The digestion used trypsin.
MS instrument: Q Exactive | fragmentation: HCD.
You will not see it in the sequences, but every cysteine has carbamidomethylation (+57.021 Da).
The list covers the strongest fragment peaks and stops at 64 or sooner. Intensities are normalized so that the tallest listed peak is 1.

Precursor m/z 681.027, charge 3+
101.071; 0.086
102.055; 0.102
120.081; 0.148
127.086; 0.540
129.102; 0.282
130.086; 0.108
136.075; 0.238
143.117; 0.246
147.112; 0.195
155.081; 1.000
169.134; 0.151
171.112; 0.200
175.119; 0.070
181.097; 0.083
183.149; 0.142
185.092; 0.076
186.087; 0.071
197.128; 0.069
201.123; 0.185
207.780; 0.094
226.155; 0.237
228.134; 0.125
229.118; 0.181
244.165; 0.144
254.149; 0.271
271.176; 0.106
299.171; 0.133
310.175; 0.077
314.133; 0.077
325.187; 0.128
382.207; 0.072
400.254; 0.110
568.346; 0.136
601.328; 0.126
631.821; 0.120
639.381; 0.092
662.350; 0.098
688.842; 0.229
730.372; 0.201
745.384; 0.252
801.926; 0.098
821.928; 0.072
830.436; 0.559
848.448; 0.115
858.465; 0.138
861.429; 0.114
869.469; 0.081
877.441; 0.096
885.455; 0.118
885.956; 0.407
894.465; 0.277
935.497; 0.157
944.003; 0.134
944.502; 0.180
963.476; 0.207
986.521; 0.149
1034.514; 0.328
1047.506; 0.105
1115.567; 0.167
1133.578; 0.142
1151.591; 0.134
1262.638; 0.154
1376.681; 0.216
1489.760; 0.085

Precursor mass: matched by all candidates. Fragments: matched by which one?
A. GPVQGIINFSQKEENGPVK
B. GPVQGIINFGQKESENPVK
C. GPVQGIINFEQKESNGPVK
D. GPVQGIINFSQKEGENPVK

GPVQGIINFEQKESNGPVK (C). b and y ions matched: 16 for A, 15 for B, 20 for C and 15 for D.

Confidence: confident
Explained peaks: 101.071 (Imm-Q); 102.055 (Imm-E); 120.081 (Imm-F); 127.086 (a2); 129.102 (y1-H2O); 130.086 (y1-NH3); 143.117 (int(GI-CO)); 147.112 (y1); 155.081 (b2); 169.134 (int(PV-CO)); 171.112 (int(GI)); 186.087 (int(QG)); 197.128 (int(PV)); 226.155 (a3); 228.134 (int(VQ)); 254.149 (b3); 299.171 (int(QGI)); 325.187 (int(PVQ)); 382.207 (b4); 400.254 (y4); 601.328 (y6); 631.821 (y11++); 688.842 (y12++); 730.372 (y7); 745.384 (y13++); 801.926 (y14++); 821.928 (y15-NH3++); 830.436 (y15++); 858.465 (y8); 885.455 (y16-H2O++); 885.956 (y16-NH3++); 894.465 (y16++); 944.003 (y17++); 944.502 (y17++ isotope); 986.521 (y9); 1115.567 (y10); 1262.638 (y11); 1376.681 (y12); 1489.760 (y13)